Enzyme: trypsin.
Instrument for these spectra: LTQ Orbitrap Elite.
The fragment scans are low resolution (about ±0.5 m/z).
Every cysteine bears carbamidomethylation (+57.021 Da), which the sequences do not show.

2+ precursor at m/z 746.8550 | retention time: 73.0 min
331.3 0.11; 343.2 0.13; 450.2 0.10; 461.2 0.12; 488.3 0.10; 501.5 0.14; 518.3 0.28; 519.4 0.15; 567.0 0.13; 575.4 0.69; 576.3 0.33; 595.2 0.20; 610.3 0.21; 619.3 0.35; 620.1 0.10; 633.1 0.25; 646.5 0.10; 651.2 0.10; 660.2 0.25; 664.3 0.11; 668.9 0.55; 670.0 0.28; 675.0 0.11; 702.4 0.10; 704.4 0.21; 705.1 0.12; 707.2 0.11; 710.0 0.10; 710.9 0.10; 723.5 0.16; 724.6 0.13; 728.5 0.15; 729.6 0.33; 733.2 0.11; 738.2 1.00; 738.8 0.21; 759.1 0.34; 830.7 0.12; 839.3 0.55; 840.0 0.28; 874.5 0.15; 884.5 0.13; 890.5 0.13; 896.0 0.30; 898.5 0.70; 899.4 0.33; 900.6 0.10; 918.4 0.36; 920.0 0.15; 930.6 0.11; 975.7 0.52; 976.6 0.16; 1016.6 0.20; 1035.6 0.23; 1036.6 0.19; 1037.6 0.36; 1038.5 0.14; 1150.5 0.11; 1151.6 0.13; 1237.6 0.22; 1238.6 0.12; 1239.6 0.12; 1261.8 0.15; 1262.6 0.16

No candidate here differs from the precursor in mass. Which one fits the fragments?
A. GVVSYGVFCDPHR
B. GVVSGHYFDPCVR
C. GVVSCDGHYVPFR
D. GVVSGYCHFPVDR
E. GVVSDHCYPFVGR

E - GVVSDHCYPFVGR.

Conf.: almost certain, 99%
Fragment assignments: 738.2 p-H2O++, 898.5 y7+, 575.4 y5+, 668.9 y11++, 918.4 b8+, 619.3 y10++, 576.3 y5+ isotope, 899.4 y7+ isotope, 518.3 y8++, 1035.6 y8+, 1237.6 y10+, 595.2 b6+, 1036.6 y8+ isotope, 343.2 b4+, 1238.6 y10+ isotope, 1150.5 y9+, 331.3 y3+